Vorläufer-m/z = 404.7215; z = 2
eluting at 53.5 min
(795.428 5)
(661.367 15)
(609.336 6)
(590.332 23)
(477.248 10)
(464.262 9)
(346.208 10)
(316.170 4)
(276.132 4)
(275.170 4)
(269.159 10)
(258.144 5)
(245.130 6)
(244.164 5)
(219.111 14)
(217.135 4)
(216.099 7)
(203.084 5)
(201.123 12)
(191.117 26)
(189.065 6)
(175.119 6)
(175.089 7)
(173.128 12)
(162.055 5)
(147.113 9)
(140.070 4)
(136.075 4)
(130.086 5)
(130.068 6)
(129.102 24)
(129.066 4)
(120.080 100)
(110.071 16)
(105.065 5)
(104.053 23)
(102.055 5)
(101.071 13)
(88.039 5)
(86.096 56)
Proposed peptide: FALMAQK
Match probability: 0.99
PTMs: none
Theoretical neutral mass: 807.4313 Da
Precursor error: -3.5 ppm
Share of listed intensity explained: 73%
Bonds covered: 6 of 6
Precursor neutral mass: 807.428 Da
Peak annotations: 147.113 -> y1; 275.170 -> y2; 346.208 -> y3; 477.248 -> y4; 590.332 -> y5; 661.367 -> y6; 219.111 -> b2; 129.102 -> y1-H2O; 130.086 -> y1-NH3; 258.144 -> y2-NH3; 191.117 -> a2; 175.089 -> MA-CO internal; 203.084 -> MA internal; 217.135 -> LM-CO internal; 245.130 -> LM internal; 316.170 -> ALM internal; 86.096 -> Imm-L/I; 101.071 -> Imm-Q; 104.053 -> Imm-M; 120.080 -> Imm-F

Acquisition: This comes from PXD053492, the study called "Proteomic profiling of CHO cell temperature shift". The sample was sourced from Cricetulus griseus. Recorded for this sample: strain: CHO-K1 (monoclonal antibody producing); material: cells; medium: SFM-II; treatment: 37 °C (no shift). For digestion, trypsin was used. Mass spectrometer Orbitrap Eclipse, fragmentation HCD.